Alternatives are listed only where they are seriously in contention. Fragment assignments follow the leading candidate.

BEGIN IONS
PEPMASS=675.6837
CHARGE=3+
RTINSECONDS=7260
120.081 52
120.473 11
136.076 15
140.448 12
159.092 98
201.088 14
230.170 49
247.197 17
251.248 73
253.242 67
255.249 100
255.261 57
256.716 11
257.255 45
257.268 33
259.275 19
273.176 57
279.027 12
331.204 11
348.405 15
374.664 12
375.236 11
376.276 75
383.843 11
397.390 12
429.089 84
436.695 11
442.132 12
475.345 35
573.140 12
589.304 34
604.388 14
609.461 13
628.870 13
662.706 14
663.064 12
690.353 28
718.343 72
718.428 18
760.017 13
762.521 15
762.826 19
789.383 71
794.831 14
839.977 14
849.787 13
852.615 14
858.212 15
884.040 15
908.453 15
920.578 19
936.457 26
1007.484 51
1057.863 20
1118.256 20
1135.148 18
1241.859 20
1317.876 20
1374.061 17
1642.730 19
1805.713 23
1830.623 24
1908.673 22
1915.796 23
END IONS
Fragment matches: {"376.276": "y1 +K[+229.1629]", "475.345": "y2 +V", "604.388": "y3 +E", "718.428": "y4 +N", "589.304": "b3 +[+229.1629]-TEE", "718.343": "b4 +E", "789.383": "b5 +A", "936.457": "b6 +F", "1007.484": "b7 +A", "690.353": "a4", "908.453": "a6", "120.081": "F immonium", "159.092": "W immonium", "230.170": "tag ion"}
Match: [+229.1629]-TEEEAFAWNNEVK[+229.1629]
Chance of being right: 0.99
Mods: a TMT 6/10/11-plex tag on the N-terminus and a TMT 6/10/11-plex tag on K13
Chemical formula: C85[13C]8H139N19[15N]2O29
Cleavages seen: 9 of 12
Protein: Alpha-aminoadipic semialdehyde dehydrogenase (A0A3Q2CLA6)
Location: 443-455
Precursor neutral mass: 2024.029 Da

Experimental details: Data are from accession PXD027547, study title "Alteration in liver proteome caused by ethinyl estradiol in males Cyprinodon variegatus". Biological source: Cyprinodon variegatus. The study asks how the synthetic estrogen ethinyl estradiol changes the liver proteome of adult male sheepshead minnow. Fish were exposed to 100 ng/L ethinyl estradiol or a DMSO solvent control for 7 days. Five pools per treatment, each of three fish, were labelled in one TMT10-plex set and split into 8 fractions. Sample conditions: run type: fraction series; material: liver; sex: male; TMT mix: 5 ethinyl estradiol 100 ng/L pools and 5 solvent control (DMSO) pools; time: 7 days exposure. The digesting enzyme was trypsin. Instrument of acquisition: LTQ Orbitrap Elite.